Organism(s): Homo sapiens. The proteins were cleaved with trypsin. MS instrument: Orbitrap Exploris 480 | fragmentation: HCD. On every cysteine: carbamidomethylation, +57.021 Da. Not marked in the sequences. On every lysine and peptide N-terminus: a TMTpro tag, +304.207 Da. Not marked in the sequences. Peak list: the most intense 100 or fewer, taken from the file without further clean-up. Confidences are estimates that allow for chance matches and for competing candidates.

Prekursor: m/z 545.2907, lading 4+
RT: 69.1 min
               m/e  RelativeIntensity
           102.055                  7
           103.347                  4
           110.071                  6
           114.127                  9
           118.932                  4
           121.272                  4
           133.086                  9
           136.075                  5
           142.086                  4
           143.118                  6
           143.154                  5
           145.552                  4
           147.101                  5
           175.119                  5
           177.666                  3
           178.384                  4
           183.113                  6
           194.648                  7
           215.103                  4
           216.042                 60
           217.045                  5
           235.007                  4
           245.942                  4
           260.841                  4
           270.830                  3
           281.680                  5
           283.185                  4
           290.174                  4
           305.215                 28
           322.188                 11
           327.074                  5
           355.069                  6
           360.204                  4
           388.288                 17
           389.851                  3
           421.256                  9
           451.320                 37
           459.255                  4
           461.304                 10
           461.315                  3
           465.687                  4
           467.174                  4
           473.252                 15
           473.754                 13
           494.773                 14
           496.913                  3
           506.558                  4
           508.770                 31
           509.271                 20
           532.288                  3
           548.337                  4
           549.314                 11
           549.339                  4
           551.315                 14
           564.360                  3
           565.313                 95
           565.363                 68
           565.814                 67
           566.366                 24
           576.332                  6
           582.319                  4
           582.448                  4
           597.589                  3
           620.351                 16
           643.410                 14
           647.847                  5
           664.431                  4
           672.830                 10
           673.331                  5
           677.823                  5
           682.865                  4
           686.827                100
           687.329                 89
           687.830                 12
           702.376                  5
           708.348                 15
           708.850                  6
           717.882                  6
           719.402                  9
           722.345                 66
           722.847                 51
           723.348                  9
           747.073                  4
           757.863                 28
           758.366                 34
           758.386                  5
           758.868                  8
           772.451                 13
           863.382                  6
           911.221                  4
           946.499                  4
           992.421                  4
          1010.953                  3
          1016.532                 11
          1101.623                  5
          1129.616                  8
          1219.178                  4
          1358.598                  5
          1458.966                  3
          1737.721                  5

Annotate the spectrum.
* 451.320 = y1 +K
* 565.363 = y2 +N
* 283.185 = y2(2+)
* 664.431 = y3 +V
* 461.315 = b1 +R
* 719.402 = b3 +EE
* 360.204 = b3(2+)
* 473.252 = b5(2+) +PE
* 1016.532 = b6 +A
* 508.770 = b6(2+)
* 1129.616 = b7 +L
* 565.313 = b7(2+)
* 686.827 = b8(2+) +Y(ph)
* 722.345 = b9(2+) +A
* 757.863 = b10(2+) +A
* 548.337 = y2-17
* 702.376 = b3-17
* 677.823 = b8-18(2+)
* 1101.623 = a7
* 102.055 = imm. E
* 136.075 = imm. Y
* 216.042 = imm. Y(ph)
* 305.215 = tag ion
* 217.045 = imm. Y(ph)+i
* 473.754 = b5(2+)+i
* 509.271 = b6(2+)+i
* 565.814 = b7(2+)+i
* 566.366 = y2+i
* 687.329 = b8(2+)+i
* 687.830 = b8(2+)+2i
* 722.847 = b9(2+)+i
* 723.348 = b9(2+)+2i
* 758.366 = b10(2+)+i
* 758.868 = b10(2+)+2i

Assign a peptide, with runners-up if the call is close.
REEPEALY(ph)AAVNK (almost certain)

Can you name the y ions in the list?
y1, y2 and y3.

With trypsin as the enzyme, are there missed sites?
Yes; the enzyme missed 1, after R1.

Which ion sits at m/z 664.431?
The annotation at m/z 664.431 is y3, which stands for the last 3 residues (VNK), charge 1+.